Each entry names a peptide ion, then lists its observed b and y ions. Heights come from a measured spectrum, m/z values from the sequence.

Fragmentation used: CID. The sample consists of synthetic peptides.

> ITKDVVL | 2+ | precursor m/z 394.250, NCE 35
132.102 28 y1
215.139 14 b2
231.170 7 y2
328.703 20 b6 2+
330.239 1 y3
343.234 3 b3
458.261 2 b4
557.329 11 b5
573.361 35 y5
656.398 100 b6
674.408 23 y6

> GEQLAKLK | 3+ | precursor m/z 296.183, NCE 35
130.602 40 y2 2+
147.113 20 y1
187.071 40 b2
260.197 20 y2
286.710 100 y5 2+
315.130 40 b3
350.739 40 y6 2+
370.719 40 b7 2+
388.292 40 y3
428.214 40 b4
459.329 80 y4
572.413 40 y5

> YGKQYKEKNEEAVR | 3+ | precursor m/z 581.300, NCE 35
175.119 6 y1
221.092 4 b2
239.126 1 b4 2+
274.187 5 y2
345.224 25 y3
349.187 10 b3
359.180 1 y6 2+
384.706 2 b6 2+
423.227 22 y7 2+
449.227 6 b7 2+
474.267 43 y4
477.246 27 b4
487.749 11 y8 2+
513.274 80 b8 2+
551.796 31 y9 2+
570.296 21 b9 2+
603.310 48 y5
633.328 94 y10 2+
634.817 17 b10 2+
640.309 12 b5
697.357 41 y11 2+
699.338 23 b11 2+
717.353 100 y6
734.857 7 b12 2+
761.405 32 y12 2+
768.404 11 b6
784.391 23 b13 2+
789.915 40 y13 2+
845.448 19 y7
897.446 12 b7
974.490 15 y8
1025.542 5 b8
1102.585 2 y9

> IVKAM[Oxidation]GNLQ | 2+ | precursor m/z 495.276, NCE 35
147.076 8 y1
213.160 24 b2
260.160 12 y2
341.255 8 b3
365.699 8 b7 2+
374.203 2 y3
389.200 5 y7 2+
412.292 13 b4
422.241 11 b8 2+
431.225 24 y4
438.734 14 y8 2+
559.327 27 b5
578.260 12 y5
616.349 8 b6
649.297 24 y6
730.392 19 b7
777.392 100 y7
843.476 60 b8
876.461 6 y8

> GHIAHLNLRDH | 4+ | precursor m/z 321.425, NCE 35
156.077 24 y1
195.088 40 b2
256.477 4 y6 3+
258.638 29 b5 2+
270.648 4 y4 2+
271.104 4 y2
286.164 4 b8 3+
302.163 51 y7 3+
315.180 7 b6 2+
325.842 7 y8 3+
327.670 7 y5 2+
338.198 5 b9 3+
363.537 100 y9 3+
372.201 4 b7 2+
376.540 16 b10 3+
379.209 9 b4
384.212 100 y6 2+
409.223 15 y10 3+
427.205 5 y3
428.743 5 b8 2+
452.741 36 y7 2+
488.260 29 y8 2+
516.268 7 b5
540.289 7 y4
544.802 4 y9 2+
654.332 4 y5

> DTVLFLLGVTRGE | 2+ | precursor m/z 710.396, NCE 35
205.082 5 y2
361.183 47 y3
429.234 11 b4
462.231 47 y4
561.299 37 y5
576.303 11 b5
608.358 53 b11 2+
618.321 100 y6
636.869 63 b12 2+
689.387 26 b6
731.405 21 y7
802.471 74 b7
844.489 16 y8
859.492 32 b8
958.561 58 b9
991.557 16 y9
1059.609 47 b10
1215.710 95 b11
1272.731 11 b12

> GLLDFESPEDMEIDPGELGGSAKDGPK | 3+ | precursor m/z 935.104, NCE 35
301.187 2 y3
399.224 3 b4
546.292 6 b5
606.815 11 y13 2+
664.328 5 y14 2+
675.335 10 b6
720.870 3 y15 2+
762.367 13 b7
785.391 3 y16 2+
816.421 3 y9
850.912 7 y17 2+
908.425 3 y18 2+
972.946 3 y19 2+
988.462 1 b9
1021.473 89 y20 2+
1064.989 100 y21 2+
1129.510 47 y22 2+
1194.549 4 b23 2+
1203.044 29 y23 2+
1212.622 13 y13
1234.530 1 b11
1252.063 4 b24 2+
1260.558 32 y24 2+
1317.100 5 y25 2+
1327.649 1 y14
1476.656 1 b13
1591.683 3 b14

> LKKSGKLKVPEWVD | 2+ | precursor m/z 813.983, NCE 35
242.186 2 b2
370.281 5 b3
419.193 3 y3
436.729 1 y7 2+
442.308 18 b8 2+
457.313 2 b4
491.842 2 b9 2+
514.335 4 b5
540.369 3 b10 2+
548.235 2 y4
557.319 2 y9 2+
585.830 2 y10 2+
604.890 3 b11 2+
629.346 5 y11 2+
642.430 9 b6
645.288 36 y5
693.393 20 y12 2+
697.930 41 b12 2+
744.356 12 y6
747.464 100 b13 2+
755.514 12 b7
757.440 6 y13 2+
872.451 7 y7
883.609 10 b8
982.677 47 b9
985.535 6 y8
1079.730 2 b10
1113.630 2 y9
1170.652 5 y10
1208.772 7 b11
1257.684 11 y11
1385.779 5 y12

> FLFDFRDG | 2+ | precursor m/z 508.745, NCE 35
261.160 26 b2
347.167 3 y3
378.669 3 y6 2+
408.228 5 b3
435.211 2 y7 2+
471.229 3 b7 2+
494.236 10 y4
523.255 3 b4
609.263 17 y5
756.331 100 y6
826.425 2 b6
869.415 2 y7

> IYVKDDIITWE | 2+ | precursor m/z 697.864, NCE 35
277.155 8 b2
334.140 31 y2
376.223 4 b3
424.232 2 b7 2+
435.187 41 y3
504.318 7 b4
510.256 2 y8 2+
531.297 6 b9 2+
548.271 29 y4
559.790 5 y9 2+
619.345 2 b5
624.337 56 b10 2+
641.322 5 y10 2+
661.356 9 y5
734.372 5 b6
776.383 1 y6
847.456 39 b7
891.409 3 y7
960.540 100 b8
1019.504 8 y8
1061.588 73 b9
1118.573 21 y9
1247.667 7 b10

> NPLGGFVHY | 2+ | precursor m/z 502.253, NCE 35
182.081 4 y1
212.103 14 b2
319.140 8 y2
325.187 28 b3
382.208 7 b4
396.706 16 y7 2+
411.716 26 b8 2+
418.208 6 y3
439.230 2 b5
445.232 47 y8 2+
565.277 6 y4
586.298 2 b6
622.298 27 y5
679.320 100 y6
685.367 5 b7
792.404 17 y7
822.426 6 b8

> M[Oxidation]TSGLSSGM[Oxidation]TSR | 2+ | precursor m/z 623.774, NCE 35
336.122 10 b3
363.199 20 y3
499.732 30 y10 2+
506.228 40 b5
510.234 20 y4
567.255 40 y5
593.260 80 b6
654.288 40 y6
741.320 100 y7
854.404 30 y8
911.425 30 y9
998.457 30 y10
1072.429 20 b11

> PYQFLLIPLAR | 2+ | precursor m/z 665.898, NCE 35
246.156 1 y2
261.123 10 b2
389.182 33 b3
456.293 100 y4
536.250 24 b4
569.377 69 y5
617.371 4 y10 2+
649.334 42 b5
682.461 73 y6
762.419 61 b6
795.545 33 y7
875.503 48 b7
942.614 45 y8
972.555 1 b8
1070.672 24 y9
1085.639 2 b9
1156.677 3 b10
1233.735 2 y10

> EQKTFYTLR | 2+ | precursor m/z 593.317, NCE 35
175.119 4 y1
258.108 6 b2
288.203 6 y2
350.195 2 y5 2+
386.203 2 b3
389.251 22 y3
464.766 43 y7 2+
487.251 5 b4
528.795 55 y8 2+
552.314 36 y4
634.320 2 b5
699.382 61 y5
797.383 2 b6
800.430 100 y6
928.525 35 y7
1011.515 2 b8